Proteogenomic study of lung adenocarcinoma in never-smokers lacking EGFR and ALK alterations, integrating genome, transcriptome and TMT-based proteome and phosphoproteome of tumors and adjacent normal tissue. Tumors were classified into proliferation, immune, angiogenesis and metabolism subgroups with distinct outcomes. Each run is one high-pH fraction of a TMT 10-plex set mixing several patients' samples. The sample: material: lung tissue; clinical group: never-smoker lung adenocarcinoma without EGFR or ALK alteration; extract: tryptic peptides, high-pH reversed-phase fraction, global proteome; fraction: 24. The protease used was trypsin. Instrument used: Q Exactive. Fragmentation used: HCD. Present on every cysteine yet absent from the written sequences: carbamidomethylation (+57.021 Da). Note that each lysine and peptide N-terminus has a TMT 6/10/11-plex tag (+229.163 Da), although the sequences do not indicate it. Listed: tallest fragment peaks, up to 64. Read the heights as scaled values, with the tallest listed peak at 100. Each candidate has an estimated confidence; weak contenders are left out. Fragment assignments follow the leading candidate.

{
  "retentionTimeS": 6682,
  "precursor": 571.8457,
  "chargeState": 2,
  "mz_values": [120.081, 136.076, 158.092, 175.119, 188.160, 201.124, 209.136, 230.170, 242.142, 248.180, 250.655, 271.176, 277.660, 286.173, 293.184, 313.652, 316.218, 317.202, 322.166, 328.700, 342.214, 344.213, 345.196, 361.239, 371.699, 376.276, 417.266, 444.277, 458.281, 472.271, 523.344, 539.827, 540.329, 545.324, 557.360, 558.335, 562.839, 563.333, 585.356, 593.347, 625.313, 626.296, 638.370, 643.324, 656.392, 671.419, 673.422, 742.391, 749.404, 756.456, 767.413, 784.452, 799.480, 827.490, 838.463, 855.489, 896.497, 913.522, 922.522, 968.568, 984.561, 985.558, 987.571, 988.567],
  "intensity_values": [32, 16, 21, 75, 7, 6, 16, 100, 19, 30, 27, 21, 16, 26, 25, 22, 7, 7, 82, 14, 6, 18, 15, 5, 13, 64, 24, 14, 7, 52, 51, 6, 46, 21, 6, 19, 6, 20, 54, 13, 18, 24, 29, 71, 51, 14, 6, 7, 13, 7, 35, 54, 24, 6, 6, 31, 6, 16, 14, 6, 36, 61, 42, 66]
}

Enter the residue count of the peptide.
8 amino acid residues.

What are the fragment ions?
ion	m/z
y1	175.119
y5	558.335
y6	671.419
y7	799.480
b1	344.213
b2	472.271
b3	585.356
b4	656.392
b5	784.452
b6	855.489
b7	968.568
y1-NH3	158.092
y2-NH3	271.176
y3-NH3	342.214
b6-NH3	838.463
a1	316.218
a2	444.277
a3	557.360
a5	756.456
a6	827.490
prec-H2O 2+	562.839
prec-NH3 2+	563.333
whole tag	230.170

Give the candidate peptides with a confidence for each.
NQLAQALR
Certainty: 99%